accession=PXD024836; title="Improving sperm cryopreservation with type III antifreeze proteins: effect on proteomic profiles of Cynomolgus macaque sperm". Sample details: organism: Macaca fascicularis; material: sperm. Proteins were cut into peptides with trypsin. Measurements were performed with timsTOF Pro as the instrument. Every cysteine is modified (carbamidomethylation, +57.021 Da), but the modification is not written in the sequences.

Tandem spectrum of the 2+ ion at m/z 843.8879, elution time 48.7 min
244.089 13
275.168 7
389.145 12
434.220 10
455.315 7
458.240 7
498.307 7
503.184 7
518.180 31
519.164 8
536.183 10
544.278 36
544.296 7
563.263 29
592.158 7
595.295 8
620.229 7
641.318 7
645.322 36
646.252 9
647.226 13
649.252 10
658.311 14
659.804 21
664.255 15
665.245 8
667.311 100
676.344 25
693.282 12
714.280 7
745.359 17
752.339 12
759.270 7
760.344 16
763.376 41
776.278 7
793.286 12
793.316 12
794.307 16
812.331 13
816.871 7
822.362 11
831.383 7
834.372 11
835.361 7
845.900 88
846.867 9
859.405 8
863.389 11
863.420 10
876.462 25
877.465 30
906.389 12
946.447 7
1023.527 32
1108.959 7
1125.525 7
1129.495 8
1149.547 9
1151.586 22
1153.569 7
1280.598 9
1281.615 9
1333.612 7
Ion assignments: y4 at 434.220, y5 at 563.263, y6 at 676.344, y7 at 763.376, y8 at 876.462, y9 at 1023.527, y10 at 1151.586, b2 at 244.089, b5 at 664.255, y7-H2O at 745.359, b3-H2O at 389.145, b4-H2O at 518.180, b4-NH3 at 519.164, b5-NH3 at 647.226, b6-H2O at 793.316, b7-H2O at 906.389
Interpretation: ENYEQFLSLEEGTK
Confidence: 99%
Theoretical neutral mass: 1685.7784 Da; Share of listed intensity explained: 32%; Bond coverage: 8 of 13; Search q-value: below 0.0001